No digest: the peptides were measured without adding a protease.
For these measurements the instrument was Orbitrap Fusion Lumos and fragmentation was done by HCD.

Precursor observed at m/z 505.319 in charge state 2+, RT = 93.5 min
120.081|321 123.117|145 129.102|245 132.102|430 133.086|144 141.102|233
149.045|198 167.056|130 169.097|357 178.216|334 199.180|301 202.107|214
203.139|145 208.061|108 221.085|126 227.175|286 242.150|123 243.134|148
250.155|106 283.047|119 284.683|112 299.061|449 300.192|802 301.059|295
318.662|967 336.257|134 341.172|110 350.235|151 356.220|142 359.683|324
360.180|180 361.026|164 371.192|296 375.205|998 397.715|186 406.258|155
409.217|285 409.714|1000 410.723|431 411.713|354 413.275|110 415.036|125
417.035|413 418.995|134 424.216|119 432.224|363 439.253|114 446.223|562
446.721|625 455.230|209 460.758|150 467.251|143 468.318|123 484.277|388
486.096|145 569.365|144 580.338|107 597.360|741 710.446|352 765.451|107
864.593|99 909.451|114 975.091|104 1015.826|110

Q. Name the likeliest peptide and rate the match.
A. LLEQLLPAL, 99%

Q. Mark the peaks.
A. 132.102 -> y1 | 203.139 -> y2 | 300.192 -> y3 | 413.275 -> y4 | 227.175 -> b2 | 356.220 -> b3 | 484.277 -> b4 | 597.360 -> b5 | 710.446 -> b6 | 765.451 -> y7-H2O | 467.251 -> b4-NH3 | 580.338 -> b5-NH3 | 199.180 -> a2 | 569.365 -> a5 | 371.192 -> int LEQ

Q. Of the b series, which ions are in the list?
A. b2, b3, b4, b5 and b6.

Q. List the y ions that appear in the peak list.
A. y1, y2, y3 and y4.